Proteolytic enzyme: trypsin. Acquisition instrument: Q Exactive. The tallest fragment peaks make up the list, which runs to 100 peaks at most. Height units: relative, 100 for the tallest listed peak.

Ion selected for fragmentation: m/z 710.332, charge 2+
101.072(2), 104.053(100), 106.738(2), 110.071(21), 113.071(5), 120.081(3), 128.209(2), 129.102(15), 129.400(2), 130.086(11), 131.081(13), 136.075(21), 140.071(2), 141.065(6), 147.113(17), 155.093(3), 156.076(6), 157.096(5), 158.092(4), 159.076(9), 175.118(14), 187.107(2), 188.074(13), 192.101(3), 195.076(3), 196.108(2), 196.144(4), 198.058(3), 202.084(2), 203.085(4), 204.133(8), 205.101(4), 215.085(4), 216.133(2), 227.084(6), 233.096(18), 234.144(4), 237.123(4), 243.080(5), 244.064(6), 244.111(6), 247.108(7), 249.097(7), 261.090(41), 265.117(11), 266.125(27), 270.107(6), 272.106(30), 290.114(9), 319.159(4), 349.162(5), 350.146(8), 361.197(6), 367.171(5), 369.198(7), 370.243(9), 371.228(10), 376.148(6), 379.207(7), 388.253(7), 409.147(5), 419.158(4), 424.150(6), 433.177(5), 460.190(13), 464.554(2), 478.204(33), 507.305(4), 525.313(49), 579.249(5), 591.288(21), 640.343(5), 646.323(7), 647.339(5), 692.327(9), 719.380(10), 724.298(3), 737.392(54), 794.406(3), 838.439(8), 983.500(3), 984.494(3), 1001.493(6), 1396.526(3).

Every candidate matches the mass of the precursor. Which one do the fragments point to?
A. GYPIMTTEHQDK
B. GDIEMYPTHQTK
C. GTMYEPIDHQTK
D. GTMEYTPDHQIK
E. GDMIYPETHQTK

Which one? D, GTMEYTPDHQIK.

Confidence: near certain, 99%
Identified fragments: 101.072 (Q immonium) | 104.053 (M immonium) | 110.071 (H immonium) | 129.102 (y1-H2O) | 130.086 (y1-NH3) | 131.081 (a2) | 136.075 (Y immonium) | 141.065 (b2-H2O) | 147.113 (y1) | 159.076 (b2) | 205.101 (int. TM-CO) | 215.085 (int. TM-H2O) | 233.096 (int. TM) | 237.123 (int. YT-CO) | 243.080 (int. ME-H2O) | 247.108 (int. YT-H2O) | 261.090 (int. ME) | 265.117 (int. YT) | 266.125 (int. HQ) | 272.106 (b3-H2O) | 290.114 (b3) | 350.146 (int. PDH) | 369.198 (y6^2) | 370.243 (y3-H2O) | 371.228 (y3-NH3) | 379.207 (int. HQI) | 388.253 (y3) | 419.158 (b4) | 424.150 (int. MEY) | 478.204 (int. PDHQ) | 507.305 (y4-H2O) | 525.313 (y4) | 591.288 (int. PDHQI) | 640.343 (y5) | 719.380 (y6-H2O) | 737.392 (y6) | 838.439 (y7) | 983.500 (y8-H2O) | 1001.493 (y8)